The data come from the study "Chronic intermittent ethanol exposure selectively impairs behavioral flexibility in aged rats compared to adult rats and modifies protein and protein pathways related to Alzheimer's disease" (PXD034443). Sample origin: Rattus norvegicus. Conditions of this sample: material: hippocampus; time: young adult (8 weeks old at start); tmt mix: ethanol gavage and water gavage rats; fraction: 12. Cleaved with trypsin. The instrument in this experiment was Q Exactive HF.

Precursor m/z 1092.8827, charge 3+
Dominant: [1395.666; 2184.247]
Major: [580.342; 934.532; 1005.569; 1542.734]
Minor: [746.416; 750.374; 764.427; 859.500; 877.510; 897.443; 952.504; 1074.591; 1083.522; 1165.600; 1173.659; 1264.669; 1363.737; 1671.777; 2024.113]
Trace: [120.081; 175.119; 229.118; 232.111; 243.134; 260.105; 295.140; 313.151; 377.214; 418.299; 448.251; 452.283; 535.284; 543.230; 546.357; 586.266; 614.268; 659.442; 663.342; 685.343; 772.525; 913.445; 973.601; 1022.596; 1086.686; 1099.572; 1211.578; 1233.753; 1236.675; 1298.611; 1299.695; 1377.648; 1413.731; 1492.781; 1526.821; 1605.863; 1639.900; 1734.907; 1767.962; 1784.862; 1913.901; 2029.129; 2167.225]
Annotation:
| m/z | ion |
|---|---|
| 175.119 | y1 +R |
| 377.214 | y3 +TT |
| 448.251 | y4 +A |
| 535.284 | y5 +S |
| 663.342 | y6 +Q |
| 750.374 | y7 +S |
| 897.443 | y8 +F |
| 1083.522 | y9 +W |
| 1211.578 | y10 +Q |
| 1298.611 | y11 +S |
| 1395.666 | y12 +P |
| 1542.734 | y13 +F |
| 1671.777 | y14 +E |
| 1784.862 | y15 +L |
| 1913.901 | y16 +E |
| 452.283 | b1 +(tmtpro)-F |
| 580.342 | b2 +Q |
| 764.427 | b4 +PS |
| 877.510 | b5 +L |
| 934.532 | b6 +G |
| 1005.569 | b7 +A |
| 1165.600 | b8 +C(cam) |
| 1264.669 | b9 +V |
| 1363.737 | b10 +V |
| 1492.781 | b11 +E |
| 1605.863 | b12 +L |
| 1734.907 | b13 +E |
| 1377.648 | y12-H2O |
| 746.416 | b4-H2O |
| 859.500 | b5-H2O |
| 1236.675 | a9 |
| 229.118 | VE internal |
| 232.111 | C(cam)V-CO internal |
| 243.134 | EL internal |
| 260.105 | C(cam)V internal |
| 295.140 | QPS-H2O internal |
| 313.151 | QPS internal |
| 586.266 | PSLGAC(cam) internal |
| 120.081 | imm. F |
Best hit: (tmtpro)-FQPSLGAC(cam)VVELEFPSQWFSQSATTR
Confidence in the match: almost certain, 99%
Elemental formula: C142[13C]7H223N35[15N]2O44S | Monoisotopic mass: 3275.6246 Da | Precursor error: +0.5 ppm | Bond coverage: 23 of 25 | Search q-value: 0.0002 | Neutral mass: 3275.626 Da